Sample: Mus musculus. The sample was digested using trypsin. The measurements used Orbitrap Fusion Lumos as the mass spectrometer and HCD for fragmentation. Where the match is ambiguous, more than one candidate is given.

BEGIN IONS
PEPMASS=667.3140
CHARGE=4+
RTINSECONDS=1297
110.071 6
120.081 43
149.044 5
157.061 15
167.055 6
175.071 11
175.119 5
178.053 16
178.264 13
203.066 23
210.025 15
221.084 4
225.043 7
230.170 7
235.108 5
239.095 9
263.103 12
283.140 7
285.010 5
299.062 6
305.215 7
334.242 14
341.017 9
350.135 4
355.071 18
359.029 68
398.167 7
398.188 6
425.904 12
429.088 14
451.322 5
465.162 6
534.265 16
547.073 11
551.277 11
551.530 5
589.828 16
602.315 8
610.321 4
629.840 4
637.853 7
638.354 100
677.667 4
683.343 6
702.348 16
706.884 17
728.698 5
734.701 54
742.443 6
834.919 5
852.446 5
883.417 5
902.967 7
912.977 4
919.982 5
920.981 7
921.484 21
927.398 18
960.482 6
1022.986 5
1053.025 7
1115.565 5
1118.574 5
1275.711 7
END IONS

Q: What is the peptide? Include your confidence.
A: SDFDPGQDTYQHPPK[TMTpro]DSSGQR (0.99)

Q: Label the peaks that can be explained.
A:
immonium H 110.07
immonium F 120.08
a2 175.07
y1 175.12
b2 203.07
internal DF-CO 235.11
internal DF 263.10
internal PGQ 283.14
tag ion 305.22
b3 350.14
internal DPGQ 398.17
y9 3+ 425.90
b4 465.16
y5 534.27
y8 2+ 589.83
y13 3+ 602.32
y9-NH3 2+ 629.84
y9 2+ 638.35
y15 3+ 683.34
y16 3+ 702.35
y10 2+ 706.88
y17 3+ 734.70
internal PPK[TMTpro]D 742.44
y12 2+ 852.45
y13 2+ 902.97
y14 2+ 960.48
y16 2+ 1053.03
y9 1275.71

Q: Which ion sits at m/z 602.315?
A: m/z 602.315: y13 3+, the last 13 residues (TYQHPPKDSSGQR), charge 3+.

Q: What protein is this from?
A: Aconitate hydratase, mitochondrial (Aco2, Q99KI0), residues 535 to 555.

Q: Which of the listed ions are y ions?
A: y1, y5, y8, y9, y10, y12, y13, y14, y15, y16 and y17.